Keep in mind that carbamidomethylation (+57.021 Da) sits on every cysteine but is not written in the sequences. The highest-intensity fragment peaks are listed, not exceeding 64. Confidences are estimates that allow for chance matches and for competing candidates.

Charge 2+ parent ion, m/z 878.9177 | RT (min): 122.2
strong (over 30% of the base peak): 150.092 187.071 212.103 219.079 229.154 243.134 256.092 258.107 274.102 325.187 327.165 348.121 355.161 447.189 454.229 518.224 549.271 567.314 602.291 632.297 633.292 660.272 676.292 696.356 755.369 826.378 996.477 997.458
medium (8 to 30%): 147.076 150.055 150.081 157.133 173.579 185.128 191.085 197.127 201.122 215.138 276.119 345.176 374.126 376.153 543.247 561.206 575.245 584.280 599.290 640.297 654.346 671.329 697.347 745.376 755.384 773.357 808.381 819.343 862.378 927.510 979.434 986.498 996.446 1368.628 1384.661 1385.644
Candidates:
#1 ADSVPNLEIENGEIEGA	firm, 99%
Modifications: none
Monoisotopic mass: 1755.8163 Da
Mass error: +2.6 ppm
Share of listed intensity explained: 37%
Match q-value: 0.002
Order not fixed by the main ion series: A1-D2, P5-L7, I9-E13, G16-A17
Peaks accounted for: 147.076 is y2, 276.119 is y3, 1384.661 is y13, 187.071 is b2, 274.102 is b3, 697.347 is b7, 826.378 is b8, 1368.628 is b13, 258.107 is y3-H2O, 256.092 is b3-H2O, 355.161 is b4-H2O, 808.381 is b8-H2O, 325.187 is int(PNL), 454.229 is int(PNLE), 567.314 is int(PNLEI), 696.356 is int(PNLEIE)

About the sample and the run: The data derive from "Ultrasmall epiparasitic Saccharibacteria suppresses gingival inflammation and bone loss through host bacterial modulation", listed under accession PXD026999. The sample under study is from Schaalia odontolytica. Conditions of this sample: material: cell wall; medium: brain heart infusion (BHI) broth; time: 24 h growth; extract: mutanolysin-released cell wall proteins. Digestion was done with trypsin. Which instrument? Orbitrap Fusion.